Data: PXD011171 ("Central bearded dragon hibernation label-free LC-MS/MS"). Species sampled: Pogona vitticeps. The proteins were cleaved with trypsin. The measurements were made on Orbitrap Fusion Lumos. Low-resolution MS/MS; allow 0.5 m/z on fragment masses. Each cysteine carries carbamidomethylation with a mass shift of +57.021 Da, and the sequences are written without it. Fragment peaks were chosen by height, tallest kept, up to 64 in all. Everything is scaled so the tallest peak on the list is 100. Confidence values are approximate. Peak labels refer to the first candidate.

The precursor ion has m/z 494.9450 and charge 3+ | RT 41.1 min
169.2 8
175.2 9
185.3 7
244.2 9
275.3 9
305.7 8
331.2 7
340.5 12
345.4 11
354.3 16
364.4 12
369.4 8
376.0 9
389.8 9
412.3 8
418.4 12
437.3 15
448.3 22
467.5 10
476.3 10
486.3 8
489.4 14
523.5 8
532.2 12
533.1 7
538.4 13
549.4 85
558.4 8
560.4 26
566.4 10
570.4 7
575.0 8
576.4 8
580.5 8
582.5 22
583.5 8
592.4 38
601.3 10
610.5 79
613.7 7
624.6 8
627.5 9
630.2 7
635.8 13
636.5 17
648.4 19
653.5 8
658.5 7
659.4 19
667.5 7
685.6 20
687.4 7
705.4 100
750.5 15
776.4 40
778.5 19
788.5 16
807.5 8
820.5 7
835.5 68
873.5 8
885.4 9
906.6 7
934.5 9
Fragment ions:
- 175.2: y1
- 275.3: y4^2+
- 305.7: b6^2+
- 345.4: b7-H2O^2+
- 354.3: b7^2+
- 369.4: b3
- 389.8: b8^2+
- 418.4: b9^2+
- 437.3: y8^2+
- 448.3: y3
- 523.5: b5
- 549.4: y4
- 592.4: b6-H2O
- 610.5: b6
- 635.8: y12^2+
- 648.4: y5
- 685.6: y13^2+
- 687.4: y6-H2O
- 705.4: y6
- 776.4: y7
- 778.5: b8
- 835.5: b9
- 873.5: y8
- 934.5: b10
Candidate sequences:
1) IVRPGSPAGVTCIR (confidence 0.99)
Theoretical neutral mass: 1481.8137 Da; Share of listed intensity explained: 60%; Bonds covered: 11 of 13; Species: Pogona vitticeps; Observed mass: 1481.813 Da; Stretches of unproven order: P4-G5, C12-I13